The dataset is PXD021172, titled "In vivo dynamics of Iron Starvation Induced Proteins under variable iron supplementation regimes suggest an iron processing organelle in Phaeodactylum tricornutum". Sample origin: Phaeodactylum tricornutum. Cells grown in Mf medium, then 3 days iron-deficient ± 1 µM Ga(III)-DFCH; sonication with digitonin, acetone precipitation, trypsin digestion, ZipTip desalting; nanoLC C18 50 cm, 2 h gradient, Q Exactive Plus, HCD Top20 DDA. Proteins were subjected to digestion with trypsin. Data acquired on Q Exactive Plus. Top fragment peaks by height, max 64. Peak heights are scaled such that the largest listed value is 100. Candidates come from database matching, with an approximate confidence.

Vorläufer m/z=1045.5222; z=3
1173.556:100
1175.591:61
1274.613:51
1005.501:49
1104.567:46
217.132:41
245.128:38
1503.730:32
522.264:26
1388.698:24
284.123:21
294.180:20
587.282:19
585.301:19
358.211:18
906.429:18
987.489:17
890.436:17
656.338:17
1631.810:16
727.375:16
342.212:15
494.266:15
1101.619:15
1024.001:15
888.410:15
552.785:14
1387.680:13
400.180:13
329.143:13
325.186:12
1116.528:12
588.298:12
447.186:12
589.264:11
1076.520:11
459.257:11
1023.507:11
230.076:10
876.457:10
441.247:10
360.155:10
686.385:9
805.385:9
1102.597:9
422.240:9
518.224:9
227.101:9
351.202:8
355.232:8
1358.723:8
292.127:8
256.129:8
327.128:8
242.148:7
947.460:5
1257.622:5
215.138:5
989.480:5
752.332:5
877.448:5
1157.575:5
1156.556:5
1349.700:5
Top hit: AALEHPDATVVAVNDPFLTPE(cam)YAAYQFK [0.75]
Measured neutral mass: 3133.545 Da
Assigned peaks:
294.18 y2
422.24 y3
585.30 y4
656.34 y5
727.38 y6
890.44 y7
1076.52 y8
1173.56 y9
587.28 y9(2+)
1274.61 y10
1387.68 y11
1631.81 y13
522.26 b5
805.39 b8
906.43 b9
1005.50 b10
1104.57 b11
552.79 b11(2+)
1175.59 b12
588.30 b12(2+)
1388.70 b14
1503.73 b15
888.41 b9-H2O
987.49 b10-H2O
1157.58 b12-H2O
215.14 internal LT
217.13 internal PF-CO
230.08 internal ND
245.13 internal PF
256.13 internal PE(cam)-CO
284.12 internal PE(cam)
292.13 internal YQ
327.13 internal NDP
329.14 internal VND
358.21 internal PFL
360.16 internal DPF
400.18 internal AVND
447.19 internal PE(cam)Y
459.26 internal PFLT
518.22 internal PE(cam)YA
589.26 internal PE(cam)YAA